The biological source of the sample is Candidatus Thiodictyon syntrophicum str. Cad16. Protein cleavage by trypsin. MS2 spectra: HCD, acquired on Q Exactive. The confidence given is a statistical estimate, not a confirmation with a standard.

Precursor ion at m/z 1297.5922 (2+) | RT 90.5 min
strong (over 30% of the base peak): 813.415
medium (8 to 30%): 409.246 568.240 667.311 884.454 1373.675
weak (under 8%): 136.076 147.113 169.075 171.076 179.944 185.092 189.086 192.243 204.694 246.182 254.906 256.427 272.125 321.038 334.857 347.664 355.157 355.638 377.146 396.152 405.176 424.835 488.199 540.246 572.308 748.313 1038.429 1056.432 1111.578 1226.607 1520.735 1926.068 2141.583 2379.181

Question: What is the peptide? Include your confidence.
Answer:
1. STTTDANGYYFFDNLAPGSYYVK	very strong

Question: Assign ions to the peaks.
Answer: 147.113 y1 +K, 246.182 y2 +V, 409.246 y3 +Y, 572.308 y4 +Y, 813.415 y7 +PGS, 884.454 y8 +A, 1111.578 y10 +NL, 1226.607 y11 +D, 1373.675 y12 +F, 1520.735 y13 +F, 189.086 b2 +ST, 748.313 b8, 171.076 b2-H2O, 272.125 b3-H2O, 488.199 b5-H2O, 1056.432 b10-H2O, 377.146 internal FDN, 405.176 internal PGSY, 568.240 internal PGSYY, 667.311 internal PGSYYV, 136.076 imm. Y

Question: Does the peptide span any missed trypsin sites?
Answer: The peptide contains none.

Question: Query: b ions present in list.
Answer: b2 and b8.